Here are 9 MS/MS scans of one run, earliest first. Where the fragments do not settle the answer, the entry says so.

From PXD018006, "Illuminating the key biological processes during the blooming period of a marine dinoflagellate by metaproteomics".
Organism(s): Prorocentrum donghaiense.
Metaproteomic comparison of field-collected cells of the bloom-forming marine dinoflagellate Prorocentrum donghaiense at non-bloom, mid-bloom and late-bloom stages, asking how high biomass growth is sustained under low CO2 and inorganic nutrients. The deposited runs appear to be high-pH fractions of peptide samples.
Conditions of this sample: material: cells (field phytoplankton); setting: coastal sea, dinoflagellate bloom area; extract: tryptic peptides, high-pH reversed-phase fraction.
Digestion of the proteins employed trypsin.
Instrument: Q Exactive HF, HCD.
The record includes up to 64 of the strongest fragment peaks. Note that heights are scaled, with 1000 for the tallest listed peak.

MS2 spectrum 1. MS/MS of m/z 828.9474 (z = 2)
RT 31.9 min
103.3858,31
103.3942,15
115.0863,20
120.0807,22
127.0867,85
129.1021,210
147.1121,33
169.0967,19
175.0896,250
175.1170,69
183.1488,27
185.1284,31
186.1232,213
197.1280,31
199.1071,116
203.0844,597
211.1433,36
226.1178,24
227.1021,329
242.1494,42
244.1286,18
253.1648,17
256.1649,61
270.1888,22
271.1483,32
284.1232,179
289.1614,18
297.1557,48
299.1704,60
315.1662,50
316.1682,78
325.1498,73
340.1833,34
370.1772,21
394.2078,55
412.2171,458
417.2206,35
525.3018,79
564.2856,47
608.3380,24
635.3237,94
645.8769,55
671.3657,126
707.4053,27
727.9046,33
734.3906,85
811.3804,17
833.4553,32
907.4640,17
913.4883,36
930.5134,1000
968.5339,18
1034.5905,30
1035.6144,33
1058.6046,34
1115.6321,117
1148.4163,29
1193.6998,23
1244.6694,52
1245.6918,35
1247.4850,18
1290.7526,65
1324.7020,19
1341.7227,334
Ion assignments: none
Peptide candidates: unidentified

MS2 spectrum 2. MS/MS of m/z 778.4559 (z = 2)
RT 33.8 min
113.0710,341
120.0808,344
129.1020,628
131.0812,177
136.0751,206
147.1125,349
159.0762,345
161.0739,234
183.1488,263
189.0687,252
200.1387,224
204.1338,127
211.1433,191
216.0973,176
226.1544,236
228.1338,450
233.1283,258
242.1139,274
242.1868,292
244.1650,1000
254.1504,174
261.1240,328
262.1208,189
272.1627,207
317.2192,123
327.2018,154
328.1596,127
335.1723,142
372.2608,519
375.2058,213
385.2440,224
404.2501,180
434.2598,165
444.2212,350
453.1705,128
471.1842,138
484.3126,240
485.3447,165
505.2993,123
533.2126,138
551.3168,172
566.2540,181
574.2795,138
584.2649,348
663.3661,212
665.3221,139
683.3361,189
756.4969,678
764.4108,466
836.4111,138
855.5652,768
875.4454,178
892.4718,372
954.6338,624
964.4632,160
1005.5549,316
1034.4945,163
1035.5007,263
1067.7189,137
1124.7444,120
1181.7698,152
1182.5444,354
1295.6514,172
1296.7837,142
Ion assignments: none
Peptide candidates: unassigned

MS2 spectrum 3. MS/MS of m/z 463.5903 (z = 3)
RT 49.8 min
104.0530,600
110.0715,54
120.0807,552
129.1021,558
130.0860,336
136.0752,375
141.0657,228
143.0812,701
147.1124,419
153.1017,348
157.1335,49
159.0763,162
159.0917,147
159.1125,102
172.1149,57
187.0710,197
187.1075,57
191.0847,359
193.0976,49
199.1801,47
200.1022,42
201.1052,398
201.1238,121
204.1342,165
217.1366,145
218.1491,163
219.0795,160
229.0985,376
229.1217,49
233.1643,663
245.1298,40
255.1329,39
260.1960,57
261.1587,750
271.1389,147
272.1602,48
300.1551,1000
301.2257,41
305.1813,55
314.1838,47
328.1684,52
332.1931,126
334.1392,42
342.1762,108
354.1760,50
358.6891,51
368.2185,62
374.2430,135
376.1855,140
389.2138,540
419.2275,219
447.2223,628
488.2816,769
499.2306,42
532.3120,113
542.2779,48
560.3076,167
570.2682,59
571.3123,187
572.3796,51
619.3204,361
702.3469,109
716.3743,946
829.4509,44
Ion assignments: none
Peptide candidates: unknown

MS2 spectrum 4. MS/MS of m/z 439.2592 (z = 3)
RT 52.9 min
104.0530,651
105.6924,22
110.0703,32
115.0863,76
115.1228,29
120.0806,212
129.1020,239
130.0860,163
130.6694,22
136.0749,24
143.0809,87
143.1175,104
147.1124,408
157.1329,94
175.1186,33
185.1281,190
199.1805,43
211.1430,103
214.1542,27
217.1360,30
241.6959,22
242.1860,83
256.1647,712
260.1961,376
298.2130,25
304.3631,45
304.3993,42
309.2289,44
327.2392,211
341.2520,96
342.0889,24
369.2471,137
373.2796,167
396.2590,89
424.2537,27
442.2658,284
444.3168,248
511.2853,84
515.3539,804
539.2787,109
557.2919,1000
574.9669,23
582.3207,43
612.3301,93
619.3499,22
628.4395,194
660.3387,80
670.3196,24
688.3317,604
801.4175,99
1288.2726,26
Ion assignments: 147.1124 y1 +K; 260.1961 y2 +L; 373.2796 y3 +L; 444.3168 y4 +A; 515.3539 y5 +A; 628.4395 y6 +I; 214.1542 b2 +K[Methyl]A; 327.2392 b3 +I; 442.2658 b4 +D; 557.2919 b5 +D; 688.3317 b6 +M; 801.4175 b7 +I; 129.1020 y1-H2O; 130.0860 y1-NH3; 242.1860 y2-H2O; 309.2289 b3-H2O; 424.2537 b4-H2O; 539.2787 b5-H2O; 670.3196 b6-H2O; 115.1228 a1; 660.3387 a6; 115.0863 AA-CO internal; 143.0809 AA internal; 157.1329 AI-CO internal; 185.1281 AI internal; 256.1647 IAA internal; 298.2130 ALL internal; 369.2471 IAAL internal; 104.0530 imm. M
Peptide candidates:
- K[Methyl]AIDDMIAALLK: high

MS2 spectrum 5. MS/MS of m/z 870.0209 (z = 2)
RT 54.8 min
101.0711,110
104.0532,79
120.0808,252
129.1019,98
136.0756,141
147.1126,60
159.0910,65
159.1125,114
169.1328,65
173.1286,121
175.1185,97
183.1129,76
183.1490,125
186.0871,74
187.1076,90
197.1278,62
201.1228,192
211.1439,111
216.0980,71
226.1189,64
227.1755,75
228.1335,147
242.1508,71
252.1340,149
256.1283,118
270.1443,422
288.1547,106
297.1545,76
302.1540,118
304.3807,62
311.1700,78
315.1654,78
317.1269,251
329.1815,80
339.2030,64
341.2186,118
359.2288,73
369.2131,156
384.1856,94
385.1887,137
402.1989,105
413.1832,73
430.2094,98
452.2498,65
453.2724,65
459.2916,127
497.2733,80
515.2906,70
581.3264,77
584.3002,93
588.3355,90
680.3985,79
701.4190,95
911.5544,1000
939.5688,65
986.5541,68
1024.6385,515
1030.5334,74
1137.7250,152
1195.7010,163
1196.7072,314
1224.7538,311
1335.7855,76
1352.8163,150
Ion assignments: 147.1126 y1 +K; 588.3355 y5; 701.4190 y6 +L; 911.5544 y8 +PI; 1024.6385 y9 +L; 1137.7250 y10 +I; 1224.7538 y11 +S; 1352.8163 y12 +Q; 201.1228 b2 +IS; 288.1547 b3 +S; 129.1019 y1-H2O; 1335.7855 y12-NH3; 183.1129 b2-H2O; 270.1443 b3-H2O; 369.2131 b4-H2O; 497.2733 b5-H2O; 584.3002 b6-H2O; 173.1286 a2; 159.1125 SV-CO internal; 183.1490 LP-CO internal; 187.1076 SV internal; 211.1439 LP internal; 216.0980 QS internal; 227.1755 IL internal; 228.1335 VQ internal; 297.1545 SVQ-H2O internal; 311.1700 QSI-H2O internal; 315.1654 SVQ internal; 329.1815 QSI internal; 402.1989 SSVQ internal; 101.0711 imm. Q
Peptide candidates:
- ISSVQSILPILE[Methyl]QVAK: very low

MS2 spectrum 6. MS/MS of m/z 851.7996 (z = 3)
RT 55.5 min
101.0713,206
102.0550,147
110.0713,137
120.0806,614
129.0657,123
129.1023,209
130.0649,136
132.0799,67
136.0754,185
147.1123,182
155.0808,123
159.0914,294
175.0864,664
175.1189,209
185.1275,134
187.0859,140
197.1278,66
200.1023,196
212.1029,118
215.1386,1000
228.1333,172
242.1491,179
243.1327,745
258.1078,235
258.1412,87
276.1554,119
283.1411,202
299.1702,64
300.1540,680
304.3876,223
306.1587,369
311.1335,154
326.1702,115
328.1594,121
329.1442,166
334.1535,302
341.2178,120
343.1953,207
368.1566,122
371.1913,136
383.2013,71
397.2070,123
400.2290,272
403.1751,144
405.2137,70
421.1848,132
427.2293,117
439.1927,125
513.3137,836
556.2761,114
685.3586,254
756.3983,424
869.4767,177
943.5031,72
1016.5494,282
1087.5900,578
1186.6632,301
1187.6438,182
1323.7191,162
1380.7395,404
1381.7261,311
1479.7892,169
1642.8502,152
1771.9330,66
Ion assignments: 175.1189 y1 +R; 400.2290 y3 +PQ; 513.3137 y4 +L; 685.3586 y6 +GD; 756.3983 y7 +A; 869.4767 y8 +I; 1016.5494 y9 +F; 1087.5900 y10 +A; 1186.6632 y11 +V; 1323.7191 y12 +H; 1380.7395 y13 +G; 1479.7892 y14 +V; 1642.8502 y15 +Y; 243.1327 b2 +LE; 300.1540 b3 +G; 371.1913 b4 +A; 383.2013 y3-NH3; 306.1587 y5-NH3++; 215.1386 a2; 343.1953 a4; 129.0657 GA internal; 185.1275 IA internal; 200.1023 GAA internal; 228.1333 GAV internal; 242.1491 LQ internal; 258.1078 EGA internal; 299.1702 AGAV internal; 326.1702 DLP internal; 329.1442 EGAA internal; 341.2178 VLQ internal; 405.2137 LQY internal; 101.0713 imm. Q; 102.0550 imm. E; 110.0713 imm. H; 120.0806 imm. F; 136.0754 imm. Y
Peptide candidates:
- LEGAAGAVLQYVGHVAFIAGDLPQR isolated at M+1: high

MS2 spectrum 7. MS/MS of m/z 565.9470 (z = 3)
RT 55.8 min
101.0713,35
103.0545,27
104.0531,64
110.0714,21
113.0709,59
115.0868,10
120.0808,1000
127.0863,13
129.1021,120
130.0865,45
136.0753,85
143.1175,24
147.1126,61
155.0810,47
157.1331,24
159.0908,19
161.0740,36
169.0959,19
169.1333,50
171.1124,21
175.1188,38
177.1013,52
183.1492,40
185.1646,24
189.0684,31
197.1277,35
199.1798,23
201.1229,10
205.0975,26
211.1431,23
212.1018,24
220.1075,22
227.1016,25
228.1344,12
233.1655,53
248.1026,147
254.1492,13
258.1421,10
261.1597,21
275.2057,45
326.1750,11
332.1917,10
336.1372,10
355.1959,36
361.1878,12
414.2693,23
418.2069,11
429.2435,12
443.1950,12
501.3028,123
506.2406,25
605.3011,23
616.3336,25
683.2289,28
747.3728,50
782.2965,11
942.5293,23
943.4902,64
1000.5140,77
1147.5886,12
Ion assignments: 147.1126 y1 +K; 275.2057 y2 +K; 501.3028 y4 +PE; 616.3336 y5 +D; 747.3728 y6 +M; 943.4902 y8 +PV; 1000.5140 y9 +G; 1147.5886 y10 +F; 248.1026 b2 +[Carbamyl]-GF; 361.1878 b3 +L; 418.2069 b4 +G; 129.1021 y1-H2O; 130.0865 y1-NH3; 220.1075 a2; 127.0863 GP-CO internal; 143.1175 LG-CO internal; 155.0810 GP internal; 161.0740 GM-CO internal; 169.1333 PV-CO internal; 171.1124 LG internal; 177.1013 FG-CO internal; 189.0684 GM internal; 197.1277 PV internal; 205.0975 FG internal; 227.1016 PE internal; 233.1655 FL-CO internal; 254.1492 GPV internal; 261.1597 FL internal; 336.1372 GMF internal; 355.1959 PEK internal; 443.1950 PVMD internal; 104.0531 imm. M; 120.0808 imm. F
Peptide candidates:
- [Carbamyl]-GFLGMFGPVMDPEKK: high

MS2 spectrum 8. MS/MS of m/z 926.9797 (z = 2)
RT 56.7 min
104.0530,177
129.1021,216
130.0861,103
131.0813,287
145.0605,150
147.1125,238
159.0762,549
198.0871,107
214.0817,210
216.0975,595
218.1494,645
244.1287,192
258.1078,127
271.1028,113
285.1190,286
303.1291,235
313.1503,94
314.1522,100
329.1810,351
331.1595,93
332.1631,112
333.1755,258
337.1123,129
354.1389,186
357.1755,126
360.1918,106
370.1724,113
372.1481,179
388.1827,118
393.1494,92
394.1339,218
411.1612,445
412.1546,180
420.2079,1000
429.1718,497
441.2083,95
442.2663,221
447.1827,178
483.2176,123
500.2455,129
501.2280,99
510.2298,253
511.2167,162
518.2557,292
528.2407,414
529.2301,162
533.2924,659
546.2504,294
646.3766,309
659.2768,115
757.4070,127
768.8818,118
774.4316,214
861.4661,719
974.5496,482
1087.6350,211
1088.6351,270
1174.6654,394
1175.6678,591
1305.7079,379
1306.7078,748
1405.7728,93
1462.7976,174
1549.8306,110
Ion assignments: 147.1125 y1 +K; 218.1494 y2 +A; 333.1755 y3 +D; 533.2924 y5 +VT; 646.3766 y6 +I; 774.4316 y7 +Q; 861.4661 y8 +S; 974.5496 y9 +L; 1087.6350 y10 +L; 1305.7079 y12 +M[Oxidation]A; 159.0762 b2 +SA; 216.0975 b3 +G; 303.1291 b4 +S; 447.1827 b6 +SG; 546.2504 b7 +V; 129.1021 y1-H2O; 130.0861 y1-NH3; 757.4070 y7-NH3; 198.0871 b3-H2O; 285.1190 b4-H2O; 372.1481 b5-H2O; 429.1718 b6-H2O; 528.2407 b7-H2O; 131.0813 a2; 518.2557 a7; 145.0605 GS internal; 244.1287 SGV internal; 329.1810 LSQ internal; 331.1595 SSGV internal; 332.1631 M[Oxidation]AL internal; 442.2663 LLSQ internal; 104.0530 imm. M; 1088.6351 y10 iso1; 1306.7078 y12 iso1
Peptide candidates:
- SAGSSGVM[Oxidation]ALLSQIVTDAK isolated at M+2: very high

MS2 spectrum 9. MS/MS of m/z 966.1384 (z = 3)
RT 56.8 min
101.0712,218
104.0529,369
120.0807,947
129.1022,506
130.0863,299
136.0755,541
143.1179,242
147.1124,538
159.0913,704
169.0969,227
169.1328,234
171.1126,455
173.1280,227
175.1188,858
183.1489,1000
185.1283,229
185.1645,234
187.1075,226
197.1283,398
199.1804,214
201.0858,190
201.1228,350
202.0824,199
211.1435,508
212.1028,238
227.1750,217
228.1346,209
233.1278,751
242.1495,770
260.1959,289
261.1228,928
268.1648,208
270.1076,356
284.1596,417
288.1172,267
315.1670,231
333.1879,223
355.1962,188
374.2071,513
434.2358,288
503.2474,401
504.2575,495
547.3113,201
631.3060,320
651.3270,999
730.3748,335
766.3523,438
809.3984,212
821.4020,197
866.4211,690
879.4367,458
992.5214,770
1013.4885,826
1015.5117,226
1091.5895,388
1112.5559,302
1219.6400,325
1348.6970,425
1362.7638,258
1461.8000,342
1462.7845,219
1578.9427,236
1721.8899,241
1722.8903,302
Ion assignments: 175.1188 y1 +R; 333.1879 y3 +SA; 434.2358 y4 +T; 809.3984 y7 +MML; 866.4211 y8 +G; 1013.4885 y9 +F; 1112.5559 y10 +V; 201.1228 b2 +SI; 284.1596 b3-H2O; 355.1962 b4-H2O; 173.1280 a2; 242.1495 AVA internal; 101.0712 imm. Q; 104.0529 imm. M; 120.0807 imm. F
Peptide candidates:
- SITAMN[Deamidated]TPGQNANAVAELVFGMMLTSAR: very low
- SITAMNTPGQNAN[Deamidated]AVAELVFGMMLTSAR: very low
- SITAMNTPGQN[Deamidated]ANAVAELVFGMMLTSAR: very low
- SITAMNTPGQ[Deamidated]NANAVAELVFGMMLTSAR: very low